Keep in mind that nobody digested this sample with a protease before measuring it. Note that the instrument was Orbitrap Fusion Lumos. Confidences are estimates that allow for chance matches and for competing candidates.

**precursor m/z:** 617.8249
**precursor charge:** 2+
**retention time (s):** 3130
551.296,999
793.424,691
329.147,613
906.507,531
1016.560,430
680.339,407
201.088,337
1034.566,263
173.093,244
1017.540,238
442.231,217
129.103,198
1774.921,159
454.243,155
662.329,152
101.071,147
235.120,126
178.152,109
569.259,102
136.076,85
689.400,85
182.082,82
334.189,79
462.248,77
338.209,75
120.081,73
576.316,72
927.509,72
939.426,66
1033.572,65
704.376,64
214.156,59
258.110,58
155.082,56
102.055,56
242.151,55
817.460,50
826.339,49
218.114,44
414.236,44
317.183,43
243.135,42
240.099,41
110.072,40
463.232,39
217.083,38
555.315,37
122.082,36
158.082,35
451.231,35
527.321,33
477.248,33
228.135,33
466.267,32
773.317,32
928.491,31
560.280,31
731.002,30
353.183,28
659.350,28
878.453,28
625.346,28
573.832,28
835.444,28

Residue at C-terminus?
Alanine, written A.

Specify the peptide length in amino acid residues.
It has 11 residues.

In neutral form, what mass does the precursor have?
Applying (m/z − 1.00728) × 2 yields 1233.635 Da.

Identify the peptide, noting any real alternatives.
- AEQLLEPHVQA	99%

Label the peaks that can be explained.
101.07 -> imm. Q, 102.06 -> imm. E, 110.07 -> imm. H, 173.09 -> a2, 201.09 -> b2, 214.16 -> internal QL-CO, 218.11 -> y2, 228.14 -> internal VQ, 235.12 -> internal PH, 240.10 -> internal EQ-H2O, 242.15 -> internal QL, 243.14 -> internal LE, 258.11 -> internal EQ, 317.18 -> y3, 329.15 -> b3, 334.19 -> internal PHV, 414.24 -> a4, 442.23 -> b4, 454.24 -> y4, 462.25 -> internal PHVQ, 463.23 -> internal EPHV, 477.25 -> internal LEPH, 527.32 -> a5, 551.30 -> y5, 555.32 -> b5, 662.33 -> y6-H2O, 680.34 -> y6, 793.42 -> y7, 906.51 -> y8, 1016.56 -> y9-H2O, 1017.54 -> b9, 1034.57 -> y9

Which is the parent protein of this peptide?
Myotonin-protein kinase (DMPK, Q09013), residues 425 to 435.

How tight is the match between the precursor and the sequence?
Using the theoretical m/z of 617.8250, one obtains an error of -0.1 ppm.

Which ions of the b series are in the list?
b2, b3, b4, b5 and b9.